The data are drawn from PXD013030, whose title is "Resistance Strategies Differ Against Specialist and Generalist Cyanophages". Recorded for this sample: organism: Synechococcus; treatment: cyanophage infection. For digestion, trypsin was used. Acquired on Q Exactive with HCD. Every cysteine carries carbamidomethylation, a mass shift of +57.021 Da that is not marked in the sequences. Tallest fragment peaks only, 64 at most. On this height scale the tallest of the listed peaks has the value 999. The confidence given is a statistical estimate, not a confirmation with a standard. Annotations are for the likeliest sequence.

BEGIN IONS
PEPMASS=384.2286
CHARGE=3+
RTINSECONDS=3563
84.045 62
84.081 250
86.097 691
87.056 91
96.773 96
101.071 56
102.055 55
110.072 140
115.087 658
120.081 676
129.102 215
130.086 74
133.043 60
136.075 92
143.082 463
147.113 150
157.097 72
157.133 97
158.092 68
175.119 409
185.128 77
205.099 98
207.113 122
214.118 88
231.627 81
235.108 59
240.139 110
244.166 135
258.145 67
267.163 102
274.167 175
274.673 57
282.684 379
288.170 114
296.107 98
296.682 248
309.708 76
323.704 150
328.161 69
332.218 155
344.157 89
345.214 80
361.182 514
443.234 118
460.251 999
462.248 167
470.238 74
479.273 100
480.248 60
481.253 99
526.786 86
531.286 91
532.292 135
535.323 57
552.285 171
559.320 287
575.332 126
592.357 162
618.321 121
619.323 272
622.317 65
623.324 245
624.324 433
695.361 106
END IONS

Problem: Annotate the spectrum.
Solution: y1 = 175.119, y3 = 361.182, y4 = 460.251, y5 = 559.320, b4 = 479.273, b4++ = 240.139, b5 = 592.357, b5++ = 296.682, y1-NH3 = 158.092, y3-NH3 = 344.157, b4-NH3++ = 231.627, b5-NH3 = 575.332, b5-NH3++ = 288.170, imm. E-H2O = 84.045, imm. K-NH3 = 84.081, imm. L/I = 86.097, imm. N = 87.056, imm. E = 102.055, imm. H = 110.072

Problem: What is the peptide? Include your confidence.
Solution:
#1 KVHNLVVGER (prob. 99%)

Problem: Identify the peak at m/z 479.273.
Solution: Peak m/z 479.273 -> b4: the first 4 residues (KVHN), charge 1+.

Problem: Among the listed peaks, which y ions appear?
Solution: y1, y3, y4 and y5.